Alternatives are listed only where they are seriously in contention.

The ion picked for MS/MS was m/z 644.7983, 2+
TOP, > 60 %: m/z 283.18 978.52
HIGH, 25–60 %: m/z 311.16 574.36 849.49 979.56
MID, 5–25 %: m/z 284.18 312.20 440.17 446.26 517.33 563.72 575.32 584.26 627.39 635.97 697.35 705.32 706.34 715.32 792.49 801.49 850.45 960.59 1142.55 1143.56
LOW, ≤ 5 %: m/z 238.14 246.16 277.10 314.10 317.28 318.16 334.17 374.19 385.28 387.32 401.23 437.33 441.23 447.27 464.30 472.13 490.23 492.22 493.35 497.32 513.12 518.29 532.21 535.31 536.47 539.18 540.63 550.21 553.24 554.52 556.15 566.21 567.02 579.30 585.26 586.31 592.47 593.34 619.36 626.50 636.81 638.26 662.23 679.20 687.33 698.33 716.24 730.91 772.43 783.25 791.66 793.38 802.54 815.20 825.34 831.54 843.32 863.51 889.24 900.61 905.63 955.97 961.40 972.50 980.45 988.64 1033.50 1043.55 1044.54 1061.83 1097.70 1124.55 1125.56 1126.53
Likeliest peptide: YFEGSMGAEAVK (99%)
Molecular formula: C57H85N13O19S; Precursor mass error: +1.2 ppm; Share of listed intensity explained: 77%; Bonds covered: 10 of 11; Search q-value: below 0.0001; Protein: DNA-directed RNA polymerase subunit beta' (rpoC, A0A9X5LVD1); Organism: Cutibacterium granulosum
Ion assignments: 246.16 y2 +VK, 317.28 y3 +A, 446.26 y4 +E, 517.33 y5 +A, 574.36 y6 +G, 705.32 y7 +M, 792.49 y8 +S, 849.49 y9 +G, 978.52 y10 +E, 311.16 b2 +YF, 440.17 b3 +E, 497.32 b4 +G, 584.26 b5 +S, 715.32 b6 +M, 843.32 b8 +GA, 972.50 b9 +E, 1043.55 b10 +A, 1142.55 b11 +V, 566.21 b5-H2O, 697.35 b6-H2O, 825.34 b8-H2O, 1124.55 b11-H2O, 283.18 a2, 635.97 precursor-H2O(2+), 441.23 b3+i, 447.27 y4+i, 518.29 y5+i, 575.32 y6+i, 585.26 b5+i, 698.33 b6-H2O+i, 706.34 y7+i, 716.24 b6+i, 793.38 y8+i, 850.45 y9+i, 979.56 y10+i, 1044.54 b10+i, 1143.56 b11+i

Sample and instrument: Derived from Cutibacterium granulosum DSM 20700. Digest: trypsin. Instrument and fragmentation method: Orbitrap Fusion Lumos, CID. The fragment scans are low resolution (about ±0.5 m/z).